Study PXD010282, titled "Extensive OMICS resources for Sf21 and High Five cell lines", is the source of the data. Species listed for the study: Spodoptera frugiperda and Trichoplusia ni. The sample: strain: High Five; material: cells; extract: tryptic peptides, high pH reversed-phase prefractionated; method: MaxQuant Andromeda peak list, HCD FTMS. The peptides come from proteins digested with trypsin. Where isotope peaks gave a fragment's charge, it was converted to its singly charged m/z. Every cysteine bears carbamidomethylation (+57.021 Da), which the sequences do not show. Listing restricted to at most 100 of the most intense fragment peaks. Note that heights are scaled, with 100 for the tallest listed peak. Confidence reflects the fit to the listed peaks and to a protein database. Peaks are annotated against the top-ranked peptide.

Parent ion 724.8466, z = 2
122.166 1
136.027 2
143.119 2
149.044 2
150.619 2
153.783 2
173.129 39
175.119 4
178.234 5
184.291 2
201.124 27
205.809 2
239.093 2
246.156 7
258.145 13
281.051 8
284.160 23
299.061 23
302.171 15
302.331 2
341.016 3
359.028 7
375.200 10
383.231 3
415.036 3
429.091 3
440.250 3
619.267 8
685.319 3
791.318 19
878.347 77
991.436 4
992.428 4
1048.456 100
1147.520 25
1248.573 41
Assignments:
  1048.456 y10
  878.347 y8
  1248.573 y12
  173.129 a2
  201.124 b2
  1147.520 y11
  284.160 b3-H2O
  791.318 y7
  302.171 b3
  258.145 int TVG
  375.200 y3
  619.267 y5
  246.156 y2
  175.119 y1
  991.436 y9
  383.231 b4-H2O
  440.250 b5-H2O
Candidate sequences:
#1 TVTVGISGDEDEAR (0.99)
Molecular formula: C58H97N17O26 | Calculated mass: 1447.6791 Da | Explained intensity: 84% | Bonds covered: 10 of 13 | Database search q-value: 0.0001 | Source protein: THO complex subunit 5 homolog (LOC113499002, A0A7E5W3A9) | Protein positions: 284-297 | Taxon: Trichoplusia ni